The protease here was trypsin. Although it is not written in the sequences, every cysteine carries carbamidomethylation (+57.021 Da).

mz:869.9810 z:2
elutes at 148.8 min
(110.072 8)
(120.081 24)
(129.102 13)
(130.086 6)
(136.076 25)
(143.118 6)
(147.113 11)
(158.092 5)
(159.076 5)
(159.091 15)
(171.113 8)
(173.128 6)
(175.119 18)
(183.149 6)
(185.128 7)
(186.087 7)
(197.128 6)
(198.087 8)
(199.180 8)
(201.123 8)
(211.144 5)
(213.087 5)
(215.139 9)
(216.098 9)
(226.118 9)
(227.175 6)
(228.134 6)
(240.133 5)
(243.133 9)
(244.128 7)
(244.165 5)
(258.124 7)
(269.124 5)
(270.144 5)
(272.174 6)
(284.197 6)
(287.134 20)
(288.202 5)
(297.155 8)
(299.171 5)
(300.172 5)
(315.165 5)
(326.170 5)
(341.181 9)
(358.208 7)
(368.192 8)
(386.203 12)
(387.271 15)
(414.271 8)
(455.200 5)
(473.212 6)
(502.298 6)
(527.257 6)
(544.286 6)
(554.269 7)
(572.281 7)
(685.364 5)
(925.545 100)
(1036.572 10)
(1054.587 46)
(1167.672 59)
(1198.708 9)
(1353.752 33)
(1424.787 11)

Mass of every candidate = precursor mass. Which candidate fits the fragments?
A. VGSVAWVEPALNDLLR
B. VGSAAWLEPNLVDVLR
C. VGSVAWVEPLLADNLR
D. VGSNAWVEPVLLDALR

(B)
Matched b and y fragment ions: 3 for A, 14 for B, 3 for C and 3 for D.

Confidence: very strong
Interpreted peaks:
925.545	y_8
1167.672	y_10
1054.587	y_9
1353.752	y_11
287.134	internal-GSAA
175.119	y_1
159.091	immonium W
387.271	y_3
129.102	a_2
386.203	b_5
1424.787	y_12
1036.572	y_9-H2O
215.139	internal-LE-CO
216.098	internal-GSA
243.133	internal-LE
226.118	b_3-H2O
198.087	internal-GSA-H2O
297.155	b_4-H2O
368.192	b_5-H2O
554.269	b_6-H2O
572.281	b_6
258.124	internal-AW
358.208	a_5
244.128	b_3
502.298	y_4
272.174	internal-WL-CO
228.134	internal-NL
544.286	a_6
300.172	internal-WL
158.092	y_1-NH3
288.202	y_2
315.165	b_4
159.076	internal-SA
685.364	b_7